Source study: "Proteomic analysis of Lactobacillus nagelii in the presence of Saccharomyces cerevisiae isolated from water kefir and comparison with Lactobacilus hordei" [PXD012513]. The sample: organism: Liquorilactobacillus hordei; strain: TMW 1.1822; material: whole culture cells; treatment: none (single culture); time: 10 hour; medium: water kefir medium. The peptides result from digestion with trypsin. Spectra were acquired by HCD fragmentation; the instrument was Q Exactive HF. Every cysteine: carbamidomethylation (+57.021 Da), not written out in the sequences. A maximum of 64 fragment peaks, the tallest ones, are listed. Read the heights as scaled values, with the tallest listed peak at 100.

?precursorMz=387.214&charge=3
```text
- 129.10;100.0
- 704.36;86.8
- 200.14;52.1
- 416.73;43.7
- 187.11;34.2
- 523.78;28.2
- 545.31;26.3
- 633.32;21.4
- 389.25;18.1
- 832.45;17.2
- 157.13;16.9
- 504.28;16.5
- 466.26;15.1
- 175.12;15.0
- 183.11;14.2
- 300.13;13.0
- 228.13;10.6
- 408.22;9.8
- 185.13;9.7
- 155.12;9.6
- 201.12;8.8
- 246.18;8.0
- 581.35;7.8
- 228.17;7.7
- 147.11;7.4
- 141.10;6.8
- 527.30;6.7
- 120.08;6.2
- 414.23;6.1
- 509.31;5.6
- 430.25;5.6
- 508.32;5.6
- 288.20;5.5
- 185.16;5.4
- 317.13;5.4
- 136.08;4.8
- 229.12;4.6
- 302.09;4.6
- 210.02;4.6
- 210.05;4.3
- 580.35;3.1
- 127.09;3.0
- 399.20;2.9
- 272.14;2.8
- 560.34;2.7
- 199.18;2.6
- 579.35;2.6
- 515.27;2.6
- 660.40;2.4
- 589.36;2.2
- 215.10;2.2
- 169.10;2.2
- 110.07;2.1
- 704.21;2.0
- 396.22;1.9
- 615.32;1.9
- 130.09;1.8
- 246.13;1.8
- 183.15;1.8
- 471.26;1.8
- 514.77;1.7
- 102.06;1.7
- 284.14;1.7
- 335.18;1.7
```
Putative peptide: IDVKAEDTLR
P(correct): 99%
PTMs: none | Molecular formula: C49H86N14O18 | Monoisotopic mass: 1158.6245 Da | Share of listed intensity explained: 54% | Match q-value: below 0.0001 | From protein: Pyruvate kinase (BSQ49_06445, A0A3Q8CXL4) | Organism: Liquorilactobacillus hordei
Assigned peaks: [(175.12, "y1"), (288.20, "y2"), (389.25, "y3"), (504.28, "y4"), (633.32, "y5"), (704.36, "y6"), (832.45, "y7"), (416.73, "y7++"), (466.26, "y8++"), (523.78, "y9++"), (229.12, "b2"), (615.32, "y5-H2O"), (408.22, "y7-NH3++"), (514.77, "y9-H2O++"), (201.12, "a2"), (187.11, "int. DV-CO"), (200.14, "int. KA"), (215.10, "int. DV"), (228.17, "int. VK"), (414.23, "int. DVKA"), (102.06, "Imm-E")]